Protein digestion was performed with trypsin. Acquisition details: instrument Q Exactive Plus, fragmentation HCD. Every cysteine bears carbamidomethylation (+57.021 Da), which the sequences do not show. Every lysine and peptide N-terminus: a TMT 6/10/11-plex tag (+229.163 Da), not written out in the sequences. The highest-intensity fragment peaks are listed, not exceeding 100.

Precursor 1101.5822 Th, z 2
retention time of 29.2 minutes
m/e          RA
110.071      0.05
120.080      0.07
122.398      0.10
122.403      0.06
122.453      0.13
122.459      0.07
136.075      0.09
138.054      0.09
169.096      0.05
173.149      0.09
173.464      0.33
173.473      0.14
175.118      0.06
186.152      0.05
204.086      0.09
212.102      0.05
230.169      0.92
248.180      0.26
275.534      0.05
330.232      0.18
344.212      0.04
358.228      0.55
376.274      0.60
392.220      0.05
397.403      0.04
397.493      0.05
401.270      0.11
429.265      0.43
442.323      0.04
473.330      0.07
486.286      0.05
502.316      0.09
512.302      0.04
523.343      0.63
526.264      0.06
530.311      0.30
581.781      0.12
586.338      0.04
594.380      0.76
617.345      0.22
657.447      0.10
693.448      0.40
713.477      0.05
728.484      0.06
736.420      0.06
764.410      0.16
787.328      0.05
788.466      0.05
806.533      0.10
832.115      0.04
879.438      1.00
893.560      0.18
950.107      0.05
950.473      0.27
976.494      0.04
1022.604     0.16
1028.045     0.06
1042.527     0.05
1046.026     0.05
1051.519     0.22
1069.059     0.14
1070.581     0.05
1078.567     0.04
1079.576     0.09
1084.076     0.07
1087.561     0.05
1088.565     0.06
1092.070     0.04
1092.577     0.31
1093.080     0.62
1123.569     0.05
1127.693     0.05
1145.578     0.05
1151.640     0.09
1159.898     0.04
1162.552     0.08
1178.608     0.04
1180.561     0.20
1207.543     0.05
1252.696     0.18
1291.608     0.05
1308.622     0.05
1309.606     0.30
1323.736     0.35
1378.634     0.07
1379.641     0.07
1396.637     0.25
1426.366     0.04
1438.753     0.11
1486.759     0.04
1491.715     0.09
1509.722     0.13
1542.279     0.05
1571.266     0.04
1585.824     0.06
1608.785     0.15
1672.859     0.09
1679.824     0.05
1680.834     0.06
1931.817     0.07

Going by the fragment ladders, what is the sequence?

The neutral mass is 2201.150 Da for the 2+ precursor at m/z 1101.5822.

With water plus a proton (19.018) as the starting point, the y ladder from the C-terminus reads:
y1 376.274: +357.256 = K(+229.16)
y2 523.343: +147.069 = F
y3 594.380: +71.037 = A
y4 693.448: +99.068 = V
y5 806.533: +113.085 = L/I
y6 893.560: +87.027 = S
y7 1022.604: +129.044 = E
y8 1151.640: +129.036 = E
y9 1252.696: +101.056 = T
y10 1323.736: +71.040 = A
y11 1438.753: +115.017 = D
y12 1585.824: +147.071 = F
y13 1672.859: +87.035 = S
The gap from the last y ion to the whole peptide (MH+) is 529.30, which corresponds to a gap consistent with H + Y, or N + W, after taking off the terminal +229.16

b fragments, read from the N-terminus, starting with one proton (1.007):
b1 358.228: +357.221 = Q with the terminal +229.16
b2 429.265: +71.037 = A
b3 530.311: +101.046 = T
b4 617.345: +87.034 = S
b5 764.410: +147.065 = F
b6 879.438: +115.028 = D
b7 950.473: +71.035 = A
b8 1051.519: +101.046 = T
b9 1180.561: +129.042 = E
b10 1309.606: +129.045 = E
b11 1396.637: +87.031 = S
b12 1509.722: +113.085 = L/I
b13 1608.785: +99.063 = V
b14 1679.824: +71.039 = A
Gap between the last b ion and the whole peptide (MH+, less water): 504.32 = a gap consistent with F + K(+229.16)

Record: peptide QATSFDATEESIVAFK, matched; mass 2201.162 Da, calculated. The ladders do not distinguish L from I.

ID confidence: near certain, 99%
What each peak is: 120.080 Imm-F, 230.169 cleaved tag, 330.232 a1, 358.228 b1, 376.274 y1, 401.270 a2, 429.265 b2, 502.316 a3, 512.302 b3-H2O, 523.343 y2, 530.311 b3, 594.380 y3, 617.345 b4, 693.448 y4, 736.420 a5, 764.410 b5, 806.533 y5, 879.438 b6, 893.560 y6, 950.473 b7, 1022.604 y7, 1051.519 b8, 1092.577 parent-H2O(2+), 1093.080 parent-NH3(2+), 1151.640 y8, 1162.552 b9-H2O, 1180.561 b9, 1252.696 y9, 1291.608 b10-H2O, 1309.606 b10, 1323.736 y10, 1378.634 b11-H2O, 1379.641 b11-H2O iso1, 1396.637 b11, 1438.753 y11, 1491.715 b12-H2O, 1509.722 b12, 1585.824 y12, 1608.785 b13, 1672.859 y13, 1679.824 b14, 1680.834 b14 iso1